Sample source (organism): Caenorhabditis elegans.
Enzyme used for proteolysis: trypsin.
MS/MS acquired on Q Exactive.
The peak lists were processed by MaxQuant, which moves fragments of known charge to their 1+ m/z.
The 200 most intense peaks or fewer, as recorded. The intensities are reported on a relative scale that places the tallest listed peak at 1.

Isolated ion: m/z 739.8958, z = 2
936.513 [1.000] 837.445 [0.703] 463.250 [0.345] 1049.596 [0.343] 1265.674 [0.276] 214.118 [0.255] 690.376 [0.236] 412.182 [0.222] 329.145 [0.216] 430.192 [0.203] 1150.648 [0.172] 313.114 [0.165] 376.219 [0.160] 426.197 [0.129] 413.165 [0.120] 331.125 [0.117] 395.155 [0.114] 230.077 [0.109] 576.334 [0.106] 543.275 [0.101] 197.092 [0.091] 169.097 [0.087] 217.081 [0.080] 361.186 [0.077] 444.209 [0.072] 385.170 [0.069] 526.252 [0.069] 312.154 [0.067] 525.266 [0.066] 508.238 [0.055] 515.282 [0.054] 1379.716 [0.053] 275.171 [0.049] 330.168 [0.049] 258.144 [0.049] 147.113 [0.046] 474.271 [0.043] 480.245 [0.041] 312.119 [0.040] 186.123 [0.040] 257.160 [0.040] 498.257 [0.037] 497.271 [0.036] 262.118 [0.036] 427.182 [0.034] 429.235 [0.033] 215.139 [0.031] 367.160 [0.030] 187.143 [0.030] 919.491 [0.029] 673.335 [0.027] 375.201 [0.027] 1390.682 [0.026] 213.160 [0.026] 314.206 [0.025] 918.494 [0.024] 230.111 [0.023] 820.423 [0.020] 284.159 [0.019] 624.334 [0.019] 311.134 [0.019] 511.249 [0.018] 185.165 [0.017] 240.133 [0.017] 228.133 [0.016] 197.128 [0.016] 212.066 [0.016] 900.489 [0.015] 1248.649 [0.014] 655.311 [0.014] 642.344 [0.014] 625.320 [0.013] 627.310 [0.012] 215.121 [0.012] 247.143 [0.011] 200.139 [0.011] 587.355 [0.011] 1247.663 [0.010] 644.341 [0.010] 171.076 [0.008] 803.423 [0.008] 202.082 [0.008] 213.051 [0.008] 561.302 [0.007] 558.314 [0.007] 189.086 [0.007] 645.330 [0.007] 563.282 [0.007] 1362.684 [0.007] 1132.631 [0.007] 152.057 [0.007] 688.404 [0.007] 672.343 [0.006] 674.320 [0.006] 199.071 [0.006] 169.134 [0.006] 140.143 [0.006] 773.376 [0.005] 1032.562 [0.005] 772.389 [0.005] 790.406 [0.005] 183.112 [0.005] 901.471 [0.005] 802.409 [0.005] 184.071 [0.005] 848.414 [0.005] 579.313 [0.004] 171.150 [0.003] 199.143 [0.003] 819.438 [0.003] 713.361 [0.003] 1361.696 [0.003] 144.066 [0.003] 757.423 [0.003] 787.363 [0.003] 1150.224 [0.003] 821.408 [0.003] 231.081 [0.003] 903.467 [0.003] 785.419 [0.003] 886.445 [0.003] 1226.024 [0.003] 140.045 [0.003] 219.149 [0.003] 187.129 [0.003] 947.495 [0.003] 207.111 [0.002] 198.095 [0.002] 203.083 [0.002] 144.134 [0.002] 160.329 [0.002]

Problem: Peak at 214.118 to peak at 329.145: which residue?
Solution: With a residue mass of 115.027, aspartate (D) matches the gap of 115.027.

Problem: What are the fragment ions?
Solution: 147.113 = y1+, 275.171 = y2+, 376.219 = y3+, 463.250 = y4+, 576.334 = y5+, 690.376 = y6+, 837.445 = y7+, 936.513 = y8+, 1049.596 = y9+, 1150.648 = y10+, 1265.674 = y11+, 1379.716 = y12+, 214.118 = b2+, 329.145 = b3+, 430.192 = b4+, 543.275 = b5+, 642.344 = b6+, 257.160 = y2-H2O+, 258.144 = y2-NH3+, 819.438 = y7-H2O+, 820.423 = y7-NH3+, 918.494 = y8-H2O+, 919.491 = y8-NH3+, 1032.562 = y9-NH3+, 1132.631 = y10-H2O+, 1247.663 = y11-H2O+, 1248.649 = y11-NH3+, 1361.696 = y12-H2O+, 1362.684 = y12-NH3+, 197.092 = b2-NH3+, 311.134 = b3-H2O+, 312.119 = b3-NH3+, 412.182 = b4-H2O+, 413.165 = b4-NH3+, 525.266 = b5-H2O+, 526.252 = b5-NH3+, 624.334 = b6-H2O+, 625.320 = b6-NH3+, 772.389 = b7-NH3+, 186.123 = a2+, 515.282 = a5+, 171.076 = internal ST-H2O, 185.165 = internal IV-CO, 187.143 = internal TI-CO, 189.086 = internal ST, 197.128 = internal TI-H2O, 199.071 = internal DT-H2O, 200.139 = internal NI-CO, 202.082 = internal ND-CO, 213.160 = internal IV, 215.139 = internal TI, 217.081 = internal DT, 219.149 = internal VF-CO, 228.133 = internal NI, 230.077 = internal ND, 230.111 = internal TQ, 247.143 = internal VF, 262.118 = internal FN, 312.154 = internal DTI-H2O, 313.114 = internal NDT-H2O, 314.206 = internal TIV, 330.168 = internal DTI, 331.125 = internal NDT, 361.186 = internal VFN, 375.201 = internal FNI, 429.235 = internal DTIV, 444.209 = internal NDTI, 474.271 = internal IVFN, 198.095 = b2-NH3+ 13C, 203.083 = internal ND-CO 13C, 215.121 = b2+ 13C, 231.081 = internal ND 13C

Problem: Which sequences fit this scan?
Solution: VNDTIVFNISTQK (confidence 0.99)

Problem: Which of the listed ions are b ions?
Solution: b2, b3, b4, b5 and b6.

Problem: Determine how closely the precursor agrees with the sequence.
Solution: The m/z calculates to 739.8961, so the error is -0.4 ppm.